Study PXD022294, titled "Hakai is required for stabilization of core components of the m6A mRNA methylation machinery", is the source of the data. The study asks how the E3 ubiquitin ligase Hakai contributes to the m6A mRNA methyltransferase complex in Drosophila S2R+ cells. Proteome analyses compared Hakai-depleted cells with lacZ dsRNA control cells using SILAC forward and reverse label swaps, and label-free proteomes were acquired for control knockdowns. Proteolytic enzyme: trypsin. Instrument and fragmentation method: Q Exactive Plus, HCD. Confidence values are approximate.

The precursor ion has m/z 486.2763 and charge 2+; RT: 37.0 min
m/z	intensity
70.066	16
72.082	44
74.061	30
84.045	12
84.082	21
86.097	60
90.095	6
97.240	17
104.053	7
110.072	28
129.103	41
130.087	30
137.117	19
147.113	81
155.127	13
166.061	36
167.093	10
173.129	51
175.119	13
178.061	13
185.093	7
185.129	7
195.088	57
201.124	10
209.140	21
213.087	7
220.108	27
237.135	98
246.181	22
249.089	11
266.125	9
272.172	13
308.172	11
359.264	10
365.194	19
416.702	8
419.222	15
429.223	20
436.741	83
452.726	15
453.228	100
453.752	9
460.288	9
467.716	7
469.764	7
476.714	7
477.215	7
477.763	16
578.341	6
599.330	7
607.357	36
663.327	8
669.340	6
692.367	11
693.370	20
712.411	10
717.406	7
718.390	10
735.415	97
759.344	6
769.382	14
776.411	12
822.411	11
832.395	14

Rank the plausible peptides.
1) VHQFTLAR [98%]

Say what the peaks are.
175.119	y1+
460.288	y4+
607.357	y5+
735.415	y6+
436.741	y7++
237.135	b2+
365.194	b3+
717.406	y6-H2O+
718.390	y6-NH3+
209.140	a2+
477.763	precursor-NH3++
72.082	imm(V)
74.061	imm(T)
84.045	imm(Q-NH3)
86.097	imm(L/I)
110.072	imm(H)

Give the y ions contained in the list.
y1, y4, y5, y6 and y7.